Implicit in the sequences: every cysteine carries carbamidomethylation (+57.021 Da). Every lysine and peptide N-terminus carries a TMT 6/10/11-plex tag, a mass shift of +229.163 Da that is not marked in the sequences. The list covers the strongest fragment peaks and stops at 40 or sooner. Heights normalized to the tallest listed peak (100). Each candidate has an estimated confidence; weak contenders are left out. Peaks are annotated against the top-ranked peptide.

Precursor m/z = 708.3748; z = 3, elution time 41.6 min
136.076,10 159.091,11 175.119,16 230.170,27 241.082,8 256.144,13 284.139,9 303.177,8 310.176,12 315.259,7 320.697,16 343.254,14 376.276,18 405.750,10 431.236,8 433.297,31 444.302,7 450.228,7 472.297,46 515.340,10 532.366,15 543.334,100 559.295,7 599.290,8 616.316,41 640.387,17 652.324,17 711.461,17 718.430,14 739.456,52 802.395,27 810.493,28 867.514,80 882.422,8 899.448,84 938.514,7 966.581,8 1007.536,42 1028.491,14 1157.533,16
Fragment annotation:
mz,ion
159.091,W immonium
175.119,y1
230.170,tag ion
256.144,PW-CO internal
284.139,PW internal
303.177,y2
315.259,a1
343.254,b1
431.236,y3
444.302,a2
450.228,y7++
472.297,b2
515.340,a3
543.334,b3
559.295,y4
599.290,y5-NH3
616.316,y5
640.387,b4
711.461,a5
739.456,b5
802.395,y6
810.493,b6
867.514,b7
882.422,y7-NH3
899.448,y7
966.581,b8
1028.491,y8
1157.533,y9
Candidate sequences:
1) LEAPVAGVEEPWGQQQR, 99%
Mods: only the fixed ones; Chemical formula: C91[13C]4H148N25[15N]O29; Precursor error: +0.7 ppm; Intensity explained: 77%; Species: Rattus norvegicus; Order not shown by the fragments: none

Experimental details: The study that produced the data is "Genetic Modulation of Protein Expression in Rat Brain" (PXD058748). The sample was obtained from Rattus norvegicus. Experimental condition: material: whole brain. The digesting enzyme was trypsin. Spectra from Orbitrap Fusion, fragmentation method HCD.